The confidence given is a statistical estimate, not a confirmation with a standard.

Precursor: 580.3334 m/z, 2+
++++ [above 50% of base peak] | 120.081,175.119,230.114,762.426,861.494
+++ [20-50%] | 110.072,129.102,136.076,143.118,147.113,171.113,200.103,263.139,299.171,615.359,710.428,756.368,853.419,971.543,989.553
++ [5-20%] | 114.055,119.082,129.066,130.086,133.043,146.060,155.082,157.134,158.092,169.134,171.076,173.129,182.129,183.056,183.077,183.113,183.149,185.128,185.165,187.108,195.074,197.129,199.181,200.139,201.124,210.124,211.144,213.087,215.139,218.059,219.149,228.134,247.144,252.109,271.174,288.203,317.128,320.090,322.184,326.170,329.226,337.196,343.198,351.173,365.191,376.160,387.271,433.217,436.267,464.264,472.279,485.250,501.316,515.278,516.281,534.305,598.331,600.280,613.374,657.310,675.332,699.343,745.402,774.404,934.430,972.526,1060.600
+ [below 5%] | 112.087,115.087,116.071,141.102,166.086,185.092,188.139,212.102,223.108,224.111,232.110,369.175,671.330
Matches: {"VAQVFNNVLR": 0.99}
PTMs: none
Chemical formula: C52H86N16O14
Calculated mass: 1158.6509 Da
Intensity explained: 39%
Cleavages seen: 8 of 9
From protein: Protein Mo25 (LOC118273722, A0A2H1W183)
Organism: Spodoptera frugiperda
Termini: one end was not made by the enzyme
Residues the ladder does not order: V1-A2
Peak assignments: 112.087 R-NH3 immonium; 120.081 F immonium; 143.118 a2; 158.092 y1-NH3; 171.113 b2; 175.119 y1; 271.174 a3; 288.203 y2; 299.171 b3; 376.160 internal FNN; 387.271 y3; 501.316 y4; 598.331 y5-NH3; 615.359 y5; 745.402 y6-NH3; 756.368 b7-NH3; 762.426 y6; 861.494 y7; 972.526 y8-NH3; 989.553 y8

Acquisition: The study covers Spodoptera frugiperda and Trichoplusia ni. Proteolysis was carried out with trypsin. Fragment peaks have been charge-reduced to 1+ wherever their charge could be determined.